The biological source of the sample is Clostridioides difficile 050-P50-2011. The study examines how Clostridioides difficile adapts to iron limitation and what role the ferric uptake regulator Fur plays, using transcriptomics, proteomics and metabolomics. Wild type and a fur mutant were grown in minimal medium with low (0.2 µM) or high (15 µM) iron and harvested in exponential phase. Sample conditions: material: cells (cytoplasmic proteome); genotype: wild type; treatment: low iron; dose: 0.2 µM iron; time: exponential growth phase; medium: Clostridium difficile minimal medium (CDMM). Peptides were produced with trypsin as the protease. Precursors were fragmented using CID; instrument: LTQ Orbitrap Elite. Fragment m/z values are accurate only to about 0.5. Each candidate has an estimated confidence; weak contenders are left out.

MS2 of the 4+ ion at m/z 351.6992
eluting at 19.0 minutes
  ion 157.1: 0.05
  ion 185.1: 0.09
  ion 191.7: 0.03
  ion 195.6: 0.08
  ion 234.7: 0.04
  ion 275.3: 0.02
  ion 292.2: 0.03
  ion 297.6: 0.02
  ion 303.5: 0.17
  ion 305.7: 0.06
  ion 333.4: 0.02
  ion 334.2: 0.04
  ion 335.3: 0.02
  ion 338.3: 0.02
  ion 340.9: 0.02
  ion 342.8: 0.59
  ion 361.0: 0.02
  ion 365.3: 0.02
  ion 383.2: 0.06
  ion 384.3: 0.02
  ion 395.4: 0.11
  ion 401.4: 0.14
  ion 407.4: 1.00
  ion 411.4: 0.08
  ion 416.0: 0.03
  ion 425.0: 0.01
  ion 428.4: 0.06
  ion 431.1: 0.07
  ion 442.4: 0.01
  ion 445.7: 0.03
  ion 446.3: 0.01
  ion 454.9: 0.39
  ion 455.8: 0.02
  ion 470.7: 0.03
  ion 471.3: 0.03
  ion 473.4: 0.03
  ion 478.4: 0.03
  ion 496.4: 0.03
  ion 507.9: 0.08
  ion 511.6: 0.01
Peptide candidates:
1. IAPTISTSKDDKK, probability 99%
Error: +0.7 ppm
Ion assignments:
185.1 → b2
195.6 → y3++
303.5 → y8+++
342.8 → b7++
383.2 → b4
384.3 → b4 13C
407.4 → y11+++
411.4 → y7++
454.9 → y8++
478.4 → b5-H2O
496.4 → b5
507.9 → b10++